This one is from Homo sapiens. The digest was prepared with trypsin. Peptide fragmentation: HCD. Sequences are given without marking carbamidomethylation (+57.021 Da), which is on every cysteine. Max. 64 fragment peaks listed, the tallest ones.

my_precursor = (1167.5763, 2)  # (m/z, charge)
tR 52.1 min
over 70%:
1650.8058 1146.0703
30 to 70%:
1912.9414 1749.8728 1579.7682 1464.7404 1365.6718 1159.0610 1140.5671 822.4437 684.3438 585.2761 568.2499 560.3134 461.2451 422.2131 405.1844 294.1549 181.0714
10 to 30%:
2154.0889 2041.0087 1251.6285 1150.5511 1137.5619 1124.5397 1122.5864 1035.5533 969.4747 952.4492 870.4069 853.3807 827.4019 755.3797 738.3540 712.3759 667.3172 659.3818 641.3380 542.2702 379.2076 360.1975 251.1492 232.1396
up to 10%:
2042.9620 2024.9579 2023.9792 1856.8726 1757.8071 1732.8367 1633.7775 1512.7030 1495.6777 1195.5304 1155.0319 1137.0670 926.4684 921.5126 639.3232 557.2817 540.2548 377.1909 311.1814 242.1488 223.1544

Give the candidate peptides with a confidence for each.
[Carbamyl]-HLQYVADVNESNVYVVTQGR
Confidence: very high, 99%
Alternatives: -

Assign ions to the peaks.
b1 (181.0714), y2 (232.1396), int(LQ) (242.1488), b2 (294.1549), y3 (360.1975), b3-NH3 (405.1844), b3 (422.2131), y4 (461.2451), a4 (557.2817), y5 (560.3134), b4-NH3 (568.2499), b4 (585.2761), y6 (659.3818), b5-NH3 (667.3172), b5 (684.3438), b6-NH3 (738.3540), b6 (755.3797), y7 (822.4437), b7-NH3 (853.3807), b7 (870.4069), y8 (921.5126), b8-NH3 (952.4492), b8 (969.4747), y9 (1035.5533), y10 (1122.5864), precursor-NH3^2+ (1159.0610), b10-NH3 (1195.5304), y11 (1251.6285), y12 (1365.6718), y13 (1464.7404), b13-NH3 (1495.6777), b13 (1512.7030), y14 (1579.7682), y15-NH3 (1633.7775), y15 (1650.8058), y16-NH3 (1732.8367), y16 (1749.8728), b15-NH3 (1757.8071), b16-NH3 (1856.8726), y17 (1912.9414), y18-NH3 (2023.9792), y18 (2041.0087), y19 (2154.0889)

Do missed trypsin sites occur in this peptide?
None were missed.

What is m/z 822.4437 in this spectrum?
mz=822.4437; ion=y7; description=the last 7 residues (YVVTQGR), charge 1+

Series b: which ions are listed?
b1, b2, b3, b4, b5, b6, b7, b8 and b13.